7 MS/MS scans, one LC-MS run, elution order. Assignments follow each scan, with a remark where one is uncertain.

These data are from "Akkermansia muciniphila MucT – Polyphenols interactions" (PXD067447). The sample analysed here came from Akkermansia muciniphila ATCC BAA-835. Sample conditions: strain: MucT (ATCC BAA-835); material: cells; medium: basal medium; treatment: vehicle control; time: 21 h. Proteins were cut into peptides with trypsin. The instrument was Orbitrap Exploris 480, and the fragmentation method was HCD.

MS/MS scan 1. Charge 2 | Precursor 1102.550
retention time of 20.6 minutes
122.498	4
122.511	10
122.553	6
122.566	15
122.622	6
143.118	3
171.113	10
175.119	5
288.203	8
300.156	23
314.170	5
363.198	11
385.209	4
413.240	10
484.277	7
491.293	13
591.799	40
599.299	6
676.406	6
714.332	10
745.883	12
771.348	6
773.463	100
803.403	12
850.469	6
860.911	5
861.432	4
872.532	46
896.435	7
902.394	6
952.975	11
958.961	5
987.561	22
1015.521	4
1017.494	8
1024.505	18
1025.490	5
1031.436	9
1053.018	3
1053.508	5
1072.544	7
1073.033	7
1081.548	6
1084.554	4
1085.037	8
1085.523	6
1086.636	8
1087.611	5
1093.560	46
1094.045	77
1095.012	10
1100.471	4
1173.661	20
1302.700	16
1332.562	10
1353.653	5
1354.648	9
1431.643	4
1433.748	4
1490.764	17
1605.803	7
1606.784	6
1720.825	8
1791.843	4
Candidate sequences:
#1 VAELADDGMESVDVPGKKTSR (99%)
Backbone bonds with an ion: 18 of 20 | Source protein: Transcription termination factor Rho (rho, B2UQ10) | Residues whose order the peaks leave open: G16-K17, T19-S20
Peaks accounted for: {"a2": 143.118, "b2": 171.113, "y1": 175.119, "b3": 300.156, "internal-AEL": 314.170, "y3": 363.198, "internal-AELA": 385.209, "b4": 413.240, "b5": 484.277, "y4": 491.293, "b6": 599.299, "y6": 676.406, "b7": 714.332, "y14^2+": 745.883, "b8": 771.348, "y7": 773.463, "y15^2+": 803.403, "y16^2+": 860.911, "y8": 872.532, "y17^2+": 896.435, "b9": 902.394, "y18^2+": 952.975, "y9": 987.561, "y19^2+": 1017.494, "b10": 1031.436, "y20^2+": 1053.018, "y10": 1086.636, "parent-NH3^2+": 1094.045, "b11-H2O": 1100.471, "y11": 1173.661, "y12": 1302.700, "b13": 1332.562, "b14": 1431.643, "y13": 1433.748, "y14": 1490.764, "y15": 1605.803, "y16": 1720.825, "y17": 1791.843}

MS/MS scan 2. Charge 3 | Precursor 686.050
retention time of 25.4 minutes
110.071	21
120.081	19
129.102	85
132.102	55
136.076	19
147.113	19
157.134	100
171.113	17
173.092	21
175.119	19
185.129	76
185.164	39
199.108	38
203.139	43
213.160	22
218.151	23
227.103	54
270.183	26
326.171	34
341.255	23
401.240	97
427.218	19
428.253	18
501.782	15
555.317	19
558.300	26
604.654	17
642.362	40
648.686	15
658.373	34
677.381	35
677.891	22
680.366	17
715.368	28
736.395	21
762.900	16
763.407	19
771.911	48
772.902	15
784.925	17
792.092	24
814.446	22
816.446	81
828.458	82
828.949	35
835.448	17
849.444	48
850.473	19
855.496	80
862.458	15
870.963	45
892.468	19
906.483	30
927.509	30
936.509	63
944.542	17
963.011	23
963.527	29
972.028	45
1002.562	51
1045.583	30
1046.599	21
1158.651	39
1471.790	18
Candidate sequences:
#1 IAGDGSAKKASELGKEIPTAL (90%)
Backbone bonds with an ion: 7 of 20 | Source protein: Acetolactate synthase (Amuc_1650, B2UM25) | Residues whose order the peaks leave open: G3-K9, A10-E16, P18-T19
Peaks accounted for: {"y1": 132.102, "a2": 157.134, "b2": 185.129, "y2": 203.139, "y4": 401.240, "internal-ELGK": 428.253, "parent-NH3^3+": 680.366, "b16-H2O^2+": 762.900, "b16-H2O^2+ 13C": 763.407, "b16^2+": 771.911, "b9": 828.458, "b19^2+": 927.509, "y19^2+": 936.509, "y20^2+": 972.028}
Likely also present: LVGVFPEGPSKLK (2+, m/z 685.91): y1 147.113, b2 213.160, b3 270.183, y8 855.496, y9 1002.562, y11 1158.651

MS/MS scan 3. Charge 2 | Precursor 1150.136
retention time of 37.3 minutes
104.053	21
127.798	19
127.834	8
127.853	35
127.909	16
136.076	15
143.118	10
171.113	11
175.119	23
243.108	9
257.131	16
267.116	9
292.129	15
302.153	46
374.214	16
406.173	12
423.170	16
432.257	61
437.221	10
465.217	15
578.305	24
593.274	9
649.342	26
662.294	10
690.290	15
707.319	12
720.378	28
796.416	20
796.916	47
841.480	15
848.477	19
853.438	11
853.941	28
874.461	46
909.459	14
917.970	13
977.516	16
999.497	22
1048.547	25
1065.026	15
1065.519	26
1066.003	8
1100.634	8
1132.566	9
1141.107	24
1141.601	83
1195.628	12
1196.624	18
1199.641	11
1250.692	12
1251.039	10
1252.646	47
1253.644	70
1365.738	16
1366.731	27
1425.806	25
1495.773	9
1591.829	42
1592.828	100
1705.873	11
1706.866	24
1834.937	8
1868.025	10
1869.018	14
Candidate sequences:
#1 MRFPKVDIIPISALNGDGISR (90%)
Backbone bonds with an ion: 5 of 20 | Source protein: GTPase Obg (obg, B2UQ30) | Residues whose order the peaks leave open: M1-D7, P10-N15, G16-D17, G18-S20
Peaks accounted for: {"imm M": 104.053, "y1": 175.119, "y4": 432.257, "b15^2+": 848.477, "b7": 874.461, "b9": 1100.634, "y12": 1199.641, "y14": 1425.806, "b17": 1868.025, "b17 13C": 1869.018}
Likely also present: GIMYQNPELGFAEKAAGFAQR (2+, m/z 1149.57): b2 171.113, b3 302.153, y3 374.214, b4 465.217, y5 578.305, b5 593.274, y6 649.342, b6 707.319, y7 720.378, y9 977.516, y11 1195.628, y12 1252.646, y15 1591.829, y16 1705.873

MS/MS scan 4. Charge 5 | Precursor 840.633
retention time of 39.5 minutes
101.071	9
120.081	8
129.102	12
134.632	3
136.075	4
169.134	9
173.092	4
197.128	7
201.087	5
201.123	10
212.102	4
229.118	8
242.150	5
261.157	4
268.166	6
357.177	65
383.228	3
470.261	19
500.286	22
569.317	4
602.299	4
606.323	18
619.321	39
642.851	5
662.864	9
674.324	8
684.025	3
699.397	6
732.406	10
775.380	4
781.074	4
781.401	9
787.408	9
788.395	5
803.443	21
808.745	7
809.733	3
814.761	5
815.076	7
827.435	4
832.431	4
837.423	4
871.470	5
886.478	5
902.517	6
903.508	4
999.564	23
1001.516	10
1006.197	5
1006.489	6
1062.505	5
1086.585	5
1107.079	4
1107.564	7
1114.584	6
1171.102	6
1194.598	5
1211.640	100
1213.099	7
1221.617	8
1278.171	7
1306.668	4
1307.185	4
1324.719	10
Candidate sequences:
#1 AEENKKPNILFIITDDHAYQTLGTGNNDSPVALPNFNK (90%)
Backbone bonds with an ion: 17 of 37 | Source protein: Sulfatase (Amuc_1074, B2UR15) | Residues whose order the peaks leave open: A1-E2, E3-L10, I13-A18, T24-D28, P34-F36, N37-K38
Peaks accounted for: {"imm Q": 101.071, "imm F": 120.081, "y1-H2O": 129.102, "imm Y": 136.075, "a2": 173.092, "b2": 201.087, "y2": 261.157, "internal-PVA": 268.166, "y9^2+": 500.286, "b10^2+": 569.317, "y5-NH3": 602.299, "y5": 619.321, "b11^2+": 642.851, "b18^3+": 684.025, "b12^2+": 699.397, "y6": 732.406, "b20^3+": 781.074, "y7": 803.443, "b21^3+": 814.761, "y8": 902.517, "y9": 999.564, "y10": 1086.585, "b19^2+": 1107.079, "b20^2+": 1171.102, "b21-NH3^2+": 1213.099, "b21^2+": 1221.617, "b22^2+": 1278.171, "b23^2+": 1306.668}

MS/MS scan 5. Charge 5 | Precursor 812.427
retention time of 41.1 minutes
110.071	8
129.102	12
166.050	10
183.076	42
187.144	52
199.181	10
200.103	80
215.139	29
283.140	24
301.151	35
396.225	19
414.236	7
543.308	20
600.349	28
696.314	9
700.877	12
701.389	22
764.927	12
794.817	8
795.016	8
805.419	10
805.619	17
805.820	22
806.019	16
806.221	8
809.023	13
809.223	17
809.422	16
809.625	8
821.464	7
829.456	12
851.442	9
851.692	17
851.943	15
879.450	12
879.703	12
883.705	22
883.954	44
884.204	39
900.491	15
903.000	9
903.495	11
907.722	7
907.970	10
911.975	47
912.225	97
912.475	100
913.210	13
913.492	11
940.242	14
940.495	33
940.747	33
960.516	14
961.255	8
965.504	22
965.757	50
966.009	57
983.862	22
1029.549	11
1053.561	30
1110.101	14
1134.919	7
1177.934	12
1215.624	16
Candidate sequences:
#1 AQTIIENCVHPDYKNILWDYLKLSDGKAQTPQSIR (99%)
Backbone bonds with an ion: 19 of 34 | Source protein: Succinate CoA transferase (Amuc_0206, B2UMA1) | Residues whose order the peaks leave open: A1-Q2, N7-V9, P11-I16, L23-D25, G26-K27, P31-R35
Peaks accounted for: {"imm H": 110.071, "b2-NH3": 183.076, "b2": 200.103, "b3-H2O": 283.140, "b3": 301.151, "b4-H2O": 396.225, "b4": 414.236, "y10^2+": 543.308, "y5": 600.349, "y13^2+": 700.877, "y6": 701.389, "y14^2+": 764.927, "parent-NH3^5+": 809.023, "parent-NH3^5+ 13C": 809.223, "parent-NH3^5+ 13C2": 809.422, "parent-NH3^5+ 13C3": 809.625, "y15^2+": 821.464, "y7": 829.456, "y8": 900.491, "y16^2+": 903.000, "y16^2+ 13C": 903.495, "y17^2+": 960.516, "y25^3+": 983.862, "y26^3+": 1029.549, "y18^2+": 1053.561, "y19^2+": 1110.101, "y29^3+": 1134.919, "y30^3+": 1177.934, "y31^3+": 1215.624}

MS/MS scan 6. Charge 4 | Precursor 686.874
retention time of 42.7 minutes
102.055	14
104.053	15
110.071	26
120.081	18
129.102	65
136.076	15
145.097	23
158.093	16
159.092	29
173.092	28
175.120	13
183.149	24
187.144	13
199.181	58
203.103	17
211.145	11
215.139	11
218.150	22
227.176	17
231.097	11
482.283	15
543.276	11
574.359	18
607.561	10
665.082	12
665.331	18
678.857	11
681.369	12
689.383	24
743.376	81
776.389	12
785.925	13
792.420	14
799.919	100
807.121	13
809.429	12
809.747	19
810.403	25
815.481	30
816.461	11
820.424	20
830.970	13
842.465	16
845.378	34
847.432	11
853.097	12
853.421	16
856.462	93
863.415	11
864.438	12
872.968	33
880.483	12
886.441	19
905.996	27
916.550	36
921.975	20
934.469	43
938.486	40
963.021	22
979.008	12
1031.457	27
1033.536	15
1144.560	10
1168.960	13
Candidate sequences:
#1 EALTRGRWDSIAELLVNMDAVEKK (90%)
Backbone bonds with an ion: 9 of 23 | Source protein: 3-isopropylmalate dehydratase (Amuc_0667, B2UPW9) | Residues whose order the peaks leave open: E1-D9, S10-A12, A20-K24
Peaks accounted for: {"a1": 102.055, "imm M": 104.053, "y1-H2O": 129.102, "imm W": 159.092, "a2": 173.092, "b9^2+": 543.276, "y5": 574.359, "b12^2+": 678.857, "y6": 689.383, "b13^2+": 743.376, "b14^2+": 799.919, "y7": 820.424, "b15^2+": 856.462, "b16^2+": 905.996, "y8": 934.469, "b17^2+": 963.021, "y9": 1033.536}

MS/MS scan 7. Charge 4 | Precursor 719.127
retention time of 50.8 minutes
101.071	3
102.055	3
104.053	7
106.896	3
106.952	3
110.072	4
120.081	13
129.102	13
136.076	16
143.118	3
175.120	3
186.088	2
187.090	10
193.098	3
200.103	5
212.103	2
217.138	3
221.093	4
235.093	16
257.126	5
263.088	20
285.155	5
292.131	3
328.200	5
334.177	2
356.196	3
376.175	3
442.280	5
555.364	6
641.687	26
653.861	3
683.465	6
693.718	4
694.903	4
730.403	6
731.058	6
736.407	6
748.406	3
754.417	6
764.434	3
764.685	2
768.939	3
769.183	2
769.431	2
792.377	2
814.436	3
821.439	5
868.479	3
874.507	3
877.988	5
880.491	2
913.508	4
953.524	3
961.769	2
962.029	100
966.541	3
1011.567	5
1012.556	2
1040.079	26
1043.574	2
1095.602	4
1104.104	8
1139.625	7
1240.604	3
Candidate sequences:
#1 MMIGYAQGVPAIVERVDAACDKLGLPR (50%)
#2 MMIGYAQGVPAIVERVDAACDKLGIPR (50%)
Peaks accounted for (first sequence): {"imm Q": 101.071, "imm E": 102.055, "imm M": 104.053, "imm Y": 136.076, "y1": 175.120, "internal-QG": 186.088, "internal-GY-CO": 193.098, "internal-AQ": 200.103, "internal-GY": 221.093, "a2": 235.093, "internal-AQG": 257.126, "b2": 263.088, "internal-QGV": 285.155, "internal-GYA": 292.131, "internal-IGY": 334.177, "internal-AQGV": 356.196, "b3": 376.175, "y4": 442.280, "y5": 555.364, "y18^3+": 641.687, "y6": 683.465, "y20^3+": 693.718, "y21^3+": 736.407, "y23^3+": 814.436, "y15^2+": 821.439, "y16^2+": 877.988, "y17^2+": 913.508, "y18-NH3^2+": 953.524, "y18^2+": 962.029, "y19^2+": 1011.567, "y20^2+": 1040.079, "y10": 1043.574, "y21-NH3^2+": 1095.602, "y21^2+": 1104.104, "y22^2+": 1139.625}